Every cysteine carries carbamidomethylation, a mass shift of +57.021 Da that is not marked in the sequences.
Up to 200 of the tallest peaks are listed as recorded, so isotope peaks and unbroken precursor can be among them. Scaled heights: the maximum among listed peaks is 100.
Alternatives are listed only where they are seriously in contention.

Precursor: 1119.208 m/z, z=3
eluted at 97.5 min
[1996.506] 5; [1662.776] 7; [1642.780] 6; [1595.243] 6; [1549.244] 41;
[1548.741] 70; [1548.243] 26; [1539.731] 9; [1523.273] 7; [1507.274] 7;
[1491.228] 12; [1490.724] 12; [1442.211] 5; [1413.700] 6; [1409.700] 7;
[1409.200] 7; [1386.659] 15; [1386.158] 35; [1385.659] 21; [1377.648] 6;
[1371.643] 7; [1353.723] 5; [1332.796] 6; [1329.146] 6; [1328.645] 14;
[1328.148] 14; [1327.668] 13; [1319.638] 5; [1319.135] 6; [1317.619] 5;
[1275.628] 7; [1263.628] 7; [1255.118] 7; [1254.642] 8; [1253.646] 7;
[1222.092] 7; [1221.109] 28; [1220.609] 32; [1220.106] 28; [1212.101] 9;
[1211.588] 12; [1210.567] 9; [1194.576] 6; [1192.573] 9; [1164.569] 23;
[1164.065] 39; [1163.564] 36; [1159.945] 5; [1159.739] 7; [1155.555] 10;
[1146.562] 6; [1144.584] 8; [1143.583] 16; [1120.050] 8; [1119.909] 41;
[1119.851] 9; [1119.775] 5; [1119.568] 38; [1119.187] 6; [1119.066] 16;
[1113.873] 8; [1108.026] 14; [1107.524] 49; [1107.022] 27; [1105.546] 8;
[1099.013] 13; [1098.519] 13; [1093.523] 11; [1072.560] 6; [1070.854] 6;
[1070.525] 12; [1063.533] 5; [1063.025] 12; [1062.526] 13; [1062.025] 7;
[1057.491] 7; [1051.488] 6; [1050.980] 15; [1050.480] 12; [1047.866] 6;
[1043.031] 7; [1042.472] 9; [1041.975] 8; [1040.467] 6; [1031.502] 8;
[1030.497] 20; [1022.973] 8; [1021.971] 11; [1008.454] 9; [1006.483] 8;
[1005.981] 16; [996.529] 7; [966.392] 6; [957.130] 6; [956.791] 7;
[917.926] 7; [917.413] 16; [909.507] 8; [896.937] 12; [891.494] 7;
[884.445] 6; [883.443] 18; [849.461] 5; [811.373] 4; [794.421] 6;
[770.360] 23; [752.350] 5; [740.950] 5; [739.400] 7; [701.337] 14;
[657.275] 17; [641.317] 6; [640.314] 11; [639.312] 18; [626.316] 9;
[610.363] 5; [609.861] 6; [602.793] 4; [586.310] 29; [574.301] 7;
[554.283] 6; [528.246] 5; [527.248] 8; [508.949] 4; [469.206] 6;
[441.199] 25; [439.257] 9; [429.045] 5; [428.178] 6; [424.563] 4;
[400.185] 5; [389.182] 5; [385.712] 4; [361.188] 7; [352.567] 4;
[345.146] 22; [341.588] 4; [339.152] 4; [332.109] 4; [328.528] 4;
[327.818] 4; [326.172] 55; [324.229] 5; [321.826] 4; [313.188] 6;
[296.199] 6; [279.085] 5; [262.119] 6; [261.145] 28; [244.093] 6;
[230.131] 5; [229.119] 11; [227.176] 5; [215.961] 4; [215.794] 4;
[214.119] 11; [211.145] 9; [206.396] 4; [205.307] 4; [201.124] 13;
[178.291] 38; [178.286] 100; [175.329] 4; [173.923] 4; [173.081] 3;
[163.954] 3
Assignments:
* 214.12 = b2+
* 261.15 = y2+
* 262.12 = FGG internal
* 326.17 = DPL internal
* 332.11 = SED internal
* 361.19 = b3+
* 439.26 = PLDI internal
* 441.20 = DPLD internal
* 574.30 = b6+
* 586.31 = y5+
* 701.34 = y6+
* 917.41 = y8+
* 1021.97 = b19++
* 1030.50 = y9+
* 1031.50 = y9+ isotope
* 1041.98 = b20-NH3++
* 1042.47 = b20-NH3++ isotope
* 1050.48 = b20++
* 1050.98 = b20++ isotope
* 1051.49 = b20++ 2nd isotope
* 1107.02 = b21++
* 1107.52 = b21++ isotope
* 1108.03 = b21++ 2nd isotope
* 1143.58 = y10+
* 1144.58 = y10+ isotope
* 1163.56 = b22++
* 1164.07 = b22++ isotope
* 1164.57 = b22++ 2nd isotope
* 1210.57 = b12-H2O+
* 1211.59 = b23-NH3++
* 1220.11 = b23++
* 1220.61 = b23++ isotope
* 1221.11 = b23++ 2nd isotope
* 1255.12 = b24-NH3++
* 1263.63 = b24++
* 1319.14 = b25-H2O++
* 1319.64 = b25-H2O++ isotope
* 1328.15 = b25++
* 1328.65 = b25++ isotope
* 1329.15 = b25++ 2nd isotope
* 1385.66 = b26++
* 1386.16 = b26++ isotope
* 1386.66 = b26++ 2nd isotope
* 1490.72 = b28++
* 1491.23 = b28++ isotope
* 1539.73 = b29-NH3++
* 1548.24 = b29++
* 1548.74 = b29++ isotope
* 1549.24 = b29++ 2nd isotope
Candidate: VNFGGVTFFSGDHLYADNTGIILSEDPLDIE
Confidence: 90%
Intensity explained: 47%
Bonds covered: 13 of 30
Protein match: Regulator of ribonuclease activity A (rraA, P0A8R2)
Position in protein: 131-161
Protein's organism: Escherichia coli
Observed mass: 3354.602 Da
Order not shown by the fragments: V1-N2, G4-V6, T7-T19, P27-L28, I30-E31

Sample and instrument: Organism(s): Escherichia coli. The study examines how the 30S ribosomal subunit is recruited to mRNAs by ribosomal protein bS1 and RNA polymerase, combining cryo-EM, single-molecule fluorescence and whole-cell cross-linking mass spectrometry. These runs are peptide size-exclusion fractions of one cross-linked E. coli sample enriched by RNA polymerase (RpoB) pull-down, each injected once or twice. Sample details: fraction: peptide SEC fraction 6. Proteins were subjected to digestion with trypsin. The peptide ions were fragmented by HCD; the mass spectrometer was Orbitrap Fusion Lumos.